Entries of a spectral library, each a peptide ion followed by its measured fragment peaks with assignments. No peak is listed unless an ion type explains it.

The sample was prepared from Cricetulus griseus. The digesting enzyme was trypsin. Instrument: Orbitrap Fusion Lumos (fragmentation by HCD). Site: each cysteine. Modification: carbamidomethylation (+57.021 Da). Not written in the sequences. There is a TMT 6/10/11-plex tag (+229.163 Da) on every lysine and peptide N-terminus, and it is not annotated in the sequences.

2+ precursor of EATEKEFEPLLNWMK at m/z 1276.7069
> m/z=230.170 RelativeIntensity=100 label=whole tag
> m/z=331.218 RelativeIntensity=9 label=a1
> m/z=359.214 RelativeIntensity=19 label=b1
> m/z=376.276 RelativeIntensity=43 label=y1
> m/z=430.250 RelativeIntensity=12 label=b2
> m/z=507.317 RelativeIntensity=29 label=y2
> m/z=531.298 RelativeIntensity=9 label=b3
> m/z=632.345 RelativeIntensity=6 label=a4
> m/z=660.341 RelativeIntensity=16 label=b4
> m/z=693.396 RelativeIntensity=22 label=y3
> m/z=711.880 RelativeIntensity=15 label=b8++
> m/z=760.406 RelativeIntensity=8 label=b9++
> m/z=760.908 RelativeIntensity=10 label=b9++ M+1
> m/z=807.439 RelativeIntensity=23 label=y4
> m/z=816.949 RelativeIntensity=8 label=b10++
> m/z=817.450 RelativeIntensity=13 label=b10++ M+1
> m/z=920.523 RelativeIntensity=11 label=y5
> m/z=989.603 RelativeIntensity=10 label=a5
> m/z=1017.599 RelativeIntensity=18 label=b5
> m/z=1118.646 RelativeIntensity=12 label=a6
> m/z=1130.660 RelativeIntensity=27 label=y7
> m/z=1146.641 RelativeIntensity=31 label=b6
> m/z=1265.715 RelativeIntensity=8 label=a7
> m/z=1266.719 RelativeIntensity=9 label=a7 M+1
> m/z=1293.710 RelativeIntensity=16 label=b7
> m/z=1394.757 RelativeIntensity=12 label=a8
> m/z=1395.760 RelativeIntensity=13 label=a8 M+1
> m/z=1422.753 RelativeIntensity=29 label=b8
> m/z=1632.889 RelativeIntensity=6 label=b10
> m/z=1633.893 RelativeIntensity=8 label=b10 M+1
Posterior probability: 99%

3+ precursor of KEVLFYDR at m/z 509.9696
> m/z=120.081 RelativeIntensity=24 label=Imm-F
> m/z=136.076 RelativeIntensity=32 label=Imm-Y
> m/z=158.092 RelativeIntensity=11 label=y1-NH3
> m/z=175.119 RelativeIntensity=93 label=y1
> m/z=230.170 RelativeIntensity=100 label=whole tag
> m/z=273.119 RelativeIntensity=10 label=y2-NH3
> m/z=294.218 RelativeIntensity=10 label=b1++
> m/z=358.739 RelativeIntensity=53 label=b2++
> m/z=408.273 RelativeIntensity=38 label=b3++
> m/z=464.815 RelativeIntensity=52 label=b4++
> m/z=538.349 RelativeIntensity=38 label=b5++
> m/z=600.277 RelativeIntensity=15 label=y4
> m/z=677.393 RelativeIntensity=33 label=b7++
> m/z=713.360 RelativeIntensity=16 label=y5
> m/z=812.428 RelativeIntensity=15 label=y6
> m/z=941.471 RelativeIntensity=13 label=y7
Posterior probability: 99%

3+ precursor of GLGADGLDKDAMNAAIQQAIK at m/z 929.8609
> m/z=230.170 RelativeIntensity=100 label=whole tag
> m/z=287.192 RelativeIntensity=6 label=b1
> m/z=376.276 RelativeIntensity=51 label=y1
> m/z=400.275 RelativeIntensity=5 label=b2
> m/z=489.360 RelativeIntensity=13 label=y2
> m/z=560.397 RelativeIntensity=9 label=y3
> m/z=643.361 RelativeIntensity=19 label=b5
> m/z=688.454 RelativeIntensity=5 label=y4
> m/z=700.892 RelativeIntensity=17 label=b10++
> m/z=736.412 RelativeIntensity=5 label=b11++
> m/z=799.487 RelativeIntensity=4 label=y5-NH3
> m/z=816.513 RelativeIntensity=6 label=y5
> m/z=858.952 RelativeIntensity=14 label=b13++
> m/z=894.470 RelativeIntensity=14 label=b14++
> m/z=986.534 RelativeIntensity=5 label=b16++
> m/z=1050.560 RelativeIntensity=4 label=b17++
Posterior probability: 99%

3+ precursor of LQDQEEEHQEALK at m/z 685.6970
> m/z=230.170 RelativeIntensity=100 label=whole tag
> m/z=266.125 RelativeIntensity=21 label=internal-HQ
> m/z=315.259 RelativeIntensity=21 label=a1
> m/z=343.255 RelativeIntensity=19 label=b1
> m/z=376.276 RelativeIntensity=78 label=y1
> m/z=471.313 RelativeIntensity=31 label=b2
> m/z=477.782 RelativeIntensity=16 label=y6++
> m/z=489.361 RelativeIntensity=46 label=y2
> m/z=560.398 RelativeIntensity=47 label=y3
> m/z=586.340 RelativeIntensity=67 label=b3
> m/z=683.827 RelativeIntensity=16 label=b9++
> m/z=689.439 RelativeIntensity=95 label=y4
> m/z=714.399 RelativeIntensity=25 label=b4
> m/z=800.472 RelativeIntensity=36 label=y5-NH3
> m/z=815.447 RelativeIntensity=25 label=a5
> m/z=817.498 RelativeIntensity=50 label=y5
> m/z=843.441 RelativeIntensity=38 label=b5
> m/z=944.489 RelativeIntensity=25 label=a6
> m/z=972.484 RelativeIntensity=72 label=b6
> m/z=1073.531 RelativeIntensity=41 label=a7
> m/z=1101.527 RelativeIntensity=100 label=b7
Posterior probability: 99%

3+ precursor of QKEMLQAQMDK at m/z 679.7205
> m/z=230.170 RelativeIntensity=100 label=whole tag
> m/z=349.245 RelativeIntensity=10 label=b2-H2O++
> m/z=376.276 RelativeIntensity=55 label=y1
> m/z=422.768 RelativeIntensity=26 label=b3++
> m/z=488.289 RelativeIntensity=31 label=b4++
> m/z=491.303 RelativeIntensity=13 label=y2
> m/z=544.831 RelativeIntensity=16 label=b5++
> m/z=608.860 RelativeIntensity=33 label=b6++
> m/z=622.343 RelativeIntensity=17 label=y3
> m/z=644.379 RelativeIntensity=11 label=b7++
> m/z=708.408 RelativeIntensity=8 label=b8++
> m/z=750.402 RelativeIntensity=11 label=y4
> m/z=821.441 RelativeIntensity=20 label=y5
> m/z=844.530 RelativeIntensity=8 label=b3
> m/z=949.498 RelativeIntensity=8 label=y6
> m/z=975.570 RelativeIntensity=9 label=b4
> m/z=1062.586 RelativeIntensity=8 label=y7
Posterior probability: 99%